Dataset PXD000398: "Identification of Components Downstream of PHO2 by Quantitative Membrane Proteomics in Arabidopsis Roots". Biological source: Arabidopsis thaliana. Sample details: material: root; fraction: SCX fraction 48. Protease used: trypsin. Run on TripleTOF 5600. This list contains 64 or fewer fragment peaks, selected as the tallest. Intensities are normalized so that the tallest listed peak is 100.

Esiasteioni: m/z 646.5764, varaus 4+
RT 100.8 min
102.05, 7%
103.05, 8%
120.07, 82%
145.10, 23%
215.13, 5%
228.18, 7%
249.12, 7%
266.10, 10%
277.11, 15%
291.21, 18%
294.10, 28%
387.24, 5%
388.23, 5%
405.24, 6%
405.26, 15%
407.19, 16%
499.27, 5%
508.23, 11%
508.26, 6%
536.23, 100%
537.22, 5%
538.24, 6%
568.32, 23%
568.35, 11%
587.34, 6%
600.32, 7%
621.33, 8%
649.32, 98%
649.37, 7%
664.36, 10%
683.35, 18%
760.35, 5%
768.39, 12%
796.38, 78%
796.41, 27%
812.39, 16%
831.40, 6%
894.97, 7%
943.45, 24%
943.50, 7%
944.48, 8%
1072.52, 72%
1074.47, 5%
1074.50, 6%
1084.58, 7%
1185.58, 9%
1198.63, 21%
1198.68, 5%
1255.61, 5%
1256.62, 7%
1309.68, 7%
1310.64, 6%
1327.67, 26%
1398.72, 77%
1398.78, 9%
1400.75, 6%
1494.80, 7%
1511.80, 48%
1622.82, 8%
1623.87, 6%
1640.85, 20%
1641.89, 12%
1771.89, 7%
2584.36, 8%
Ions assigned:
* 291.21 = y1 +K(itraq4)
* 405.26 = y2 +N
* 568.32 = y3 +Y
* 683.35 = y4 +D
* 812.39 = y5 +E
* 1084.58 = y6 +K(itraq4)
* 1198.63 = y7 +N
* 1327.67 = y8 +E
* 1398.72 = y9 +A
* 1511.80 = y10 +I
* 1640.85 = y11 +E
* 294.10 = b1 +(itraq4)-C(mmts)
* 407.19 = b2 +L
* 536.23 = b3 +E
* 649.32 = b4 +L
* 796.38 = b5 +F
* 943.45 = b6 +F
* 1072.52 = b7 +E
* 1185.58 = b8 +I
* 1256.62 = b9 +A
* 1771.89 = b12 +ENK(itraq4)
* 387.24 = y2-H2O
* 388.23 = y2-NH3
* 1309.68 = y8-H2O
* 1310.64 = y8-NH3
* 1494.80 = y10-NH3
* 1622.82 = y11-H2O
* 508.23 = a3
* 768.39 = a5
Leading candidate: (itraq4)-C(mmts)LELFFEIAENK(itraq4)EDYNK(itraq4) (confidence 0.99)
Modified residues: an iTRAQ 4-plex tag on the N-terminus, methylthio (MMTS) blocking on C1, an iTRAQ 4-plex tag on K12 and an iTRAQ 4-plex tag on K17
Molecular formula: C108[13C]9H179N24[15N]3O34S2
Theoretical neutral mass: 2582.2762 Da
Intensity explained: 69%
Cleavages seen: 16 of 16
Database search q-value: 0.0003
Neutral mass: 2582.276 Da
Stretches of unproven order: none